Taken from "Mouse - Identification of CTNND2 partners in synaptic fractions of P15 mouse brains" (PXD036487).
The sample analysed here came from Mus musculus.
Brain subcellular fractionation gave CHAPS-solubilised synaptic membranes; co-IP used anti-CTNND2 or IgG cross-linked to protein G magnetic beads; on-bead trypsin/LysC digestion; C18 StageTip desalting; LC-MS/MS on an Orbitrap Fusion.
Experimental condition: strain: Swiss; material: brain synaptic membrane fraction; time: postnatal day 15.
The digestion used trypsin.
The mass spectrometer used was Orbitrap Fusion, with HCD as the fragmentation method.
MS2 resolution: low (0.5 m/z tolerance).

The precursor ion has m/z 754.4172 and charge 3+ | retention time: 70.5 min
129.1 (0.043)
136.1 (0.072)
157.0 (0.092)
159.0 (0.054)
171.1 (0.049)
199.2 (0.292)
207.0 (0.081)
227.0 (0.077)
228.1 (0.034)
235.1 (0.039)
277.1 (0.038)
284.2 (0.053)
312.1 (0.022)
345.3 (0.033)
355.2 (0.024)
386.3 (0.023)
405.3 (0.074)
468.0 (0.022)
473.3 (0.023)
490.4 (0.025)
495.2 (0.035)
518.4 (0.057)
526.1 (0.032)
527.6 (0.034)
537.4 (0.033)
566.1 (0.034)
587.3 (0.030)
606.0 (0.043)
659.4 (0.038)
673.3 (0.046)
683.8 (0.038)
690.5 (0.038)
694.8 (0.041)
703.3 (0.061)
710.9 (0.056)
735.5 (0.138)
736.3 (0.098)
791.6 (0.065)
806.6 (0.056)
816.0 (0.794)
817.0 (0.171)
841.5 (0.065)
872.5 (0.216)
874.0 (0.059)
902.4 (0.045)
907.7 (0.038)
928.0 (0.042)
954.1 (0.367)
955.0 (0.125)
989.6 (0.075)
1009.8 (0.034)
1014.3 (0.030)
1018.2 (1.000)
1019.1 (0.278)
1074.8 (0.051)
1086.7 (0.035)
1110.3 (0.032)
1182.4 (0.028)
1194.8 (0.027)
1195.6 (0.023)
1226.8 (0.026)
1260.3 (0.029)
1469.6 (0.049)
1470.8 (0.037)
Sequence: LIGAYLPQPPRVDQALPQER (highly likely)
Molecular formula: C102H165N29O29
Calculated monoisotopic mass: 2260.2328 Da
Mass error: -1.3 ppm
Matched intensity: 55%
Bond coverage: 8 of 19
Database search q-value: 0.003
Protein: Disco interacting protein 2 homolog C (Dip2c, E9PWR4)
Neutral mass: 2260.230 Da
Residues whose order the peaks leave open: P7-Q8, P9-D13, Q14-R20
Identified fragments:
  136.1 Y immonium
  157.0 y1-18
  199.2 a2
  284.2 b3
  355.2 b4
  518.4 b5
  703.3 y12^2
  816.0 y14^2
  841.5 y7
  872.5 y15^2
  954.1 y16^2
  989.6 y17^2
  1018.2 y18^2
  1074.8 y19^2